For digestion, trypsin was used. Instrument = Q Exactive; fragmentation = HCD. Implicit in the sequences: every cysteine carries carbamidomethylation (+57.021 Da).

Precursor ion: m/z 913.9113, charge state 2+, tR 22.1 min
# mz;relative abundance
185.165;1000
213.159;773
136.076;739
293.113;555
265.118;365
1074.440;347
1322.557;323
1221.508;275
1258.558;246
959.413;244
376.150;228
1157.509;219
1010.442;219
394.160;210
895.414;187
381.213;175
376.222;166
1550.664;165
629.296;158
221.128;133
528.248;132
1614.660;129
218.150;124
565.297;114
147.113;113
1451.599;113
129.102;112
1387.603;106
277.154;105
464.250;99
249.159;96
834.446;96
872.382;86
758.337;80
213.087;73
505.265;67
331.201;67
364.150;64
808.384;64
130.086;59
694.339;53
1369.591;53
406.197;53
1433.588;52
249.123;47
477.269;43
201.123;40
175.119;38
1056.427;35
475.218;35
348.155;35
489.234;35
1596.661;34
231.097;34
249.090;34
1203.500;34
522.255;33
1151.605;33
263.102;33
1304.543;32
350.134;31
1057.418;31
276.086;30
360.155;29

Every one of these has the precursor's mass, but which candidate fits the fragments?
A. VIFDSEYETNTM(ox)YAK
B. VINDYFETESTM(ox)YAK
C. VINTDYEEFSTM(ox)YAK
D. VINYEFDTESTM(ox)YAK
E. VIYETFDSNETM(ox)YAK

Best fit: E
Ion matches (b and y): 7 for A, 7 for B, 7 for C, 7 for D and 16 for E.

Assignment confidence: confident
Matched peaks:
- 129.102: y1-H2O
- 130.086: y1-NH3
- 136.076: imm Y
- 147.113: y1
- 185.165: a2
- 201.123: y2-NH3
- 213.087: internal ET-H2O
- 213.159: b2
- 218.150: y2
- 221.128: internal TF-CO
- 231.097: internal ET
- 249.090: internal TM(ox)
- 249.123: internal TF
- 249.159: internal IY-CO
- 263.102: internal FD
- 265.118: internal YE-CO
- 277.154: internal IY
- 293.113: internal YE
- 350.134: internal FDS
- 364.150: internal TFD
- 376.150: internal YET-H2O
- 376.222: b3
- 381.213: y3
- 394.160: internal YET
- 406.197: internal IYE
- 464.250: y4-CH4SO
- 477.269: a4
- 505.265: b4
- 528.248: y4
- 565.297: y5-CH4SO
- 629.296: y5
- 694.339: y6-CH4SO
- 758.337: y6
- 808.384: y7-CH4SO
- 872.382: y7
- 895.414: y8-CH4SO
- 959.413: y8
- 1010.442: y9-CH4SO
- 1056.427: y9-H2O
- 1057.418: y9-NH3
- 1074.440: y9
- 1157.509: y10-CH4SO
- 1203.500: y10-H2O
- 1221.508: y10
- 1258.558: y11-CH4SO
- 1304.543: y11-H2O
- 1322.557: y11
- 1387.603: y12-CH4SO
- 1433.588: y12-H2O
- 1451.599: y12
- 1550.664: y13-CH4SO
- 1596.661: y13-H2O
- 1614.660: y13